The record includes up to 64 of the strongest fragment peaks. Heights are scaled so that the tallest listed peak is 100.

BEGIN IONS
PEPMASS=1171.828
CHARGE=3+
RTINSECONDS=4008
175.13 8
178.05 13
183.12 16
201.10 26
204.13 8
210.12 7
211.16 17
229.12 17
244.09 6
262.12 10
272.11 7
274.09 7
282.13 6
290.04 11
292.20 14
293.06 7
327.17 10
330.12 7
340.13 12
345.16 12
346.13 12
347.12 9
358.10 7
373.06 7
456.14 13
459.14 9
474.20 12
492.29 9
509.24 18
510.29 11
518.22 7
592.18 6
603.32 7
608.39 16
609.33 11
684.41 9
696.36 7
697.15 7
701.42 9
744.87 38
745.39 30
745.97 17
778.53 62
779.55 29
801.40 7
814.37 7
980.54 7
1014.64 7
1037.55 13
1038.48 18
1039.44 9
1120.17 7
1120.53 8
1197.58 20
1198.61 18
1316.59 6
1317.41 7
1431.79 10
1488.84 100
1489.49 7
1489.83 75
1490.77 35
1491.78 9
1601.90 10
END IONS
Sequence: EVEC(+57.02)TTYSEIC(+57.02)TM(+15.99)EYIPH(+57.02)C(+57.02)GSDGIVYGNR - 0.80 / EVEC(+57.02)TTYSEIC(+57.02)TM(+15.99)EYLPH(+57.02)C(+57.02)GSDGIVYGNR - 0.10
I/L variants: identical fragment masses.
Neutral mass: 3512.462 Da
Annotation (best match): 1488.84 = y13, 778.53 = y7, 744.87 = y13^2, 779.55 = y7+i, 201.10 = a2, 1197.58 = y11, 509.24 = y4, 1198.61 = y11+i, 211.16 = b2-H2O, 229.12 = b2, 608.39 = y5, 1037.55 = y10, 340.13 = b3-H2O, 346.13 = y3, 1601.90 = y14, 492.29 = y4-NH3, 175.13 = y1, 272.11 = y2-NH3, 330.12 = a3, 980.54 = y9, 696.36 = y12^2, 358.10 = b3, 518.22 = b4, 801.40 = y14^2

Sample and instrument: Digested with trypsin. Fragmentation | HCD. Expect fragment mass errors of up to 0.5 m/z.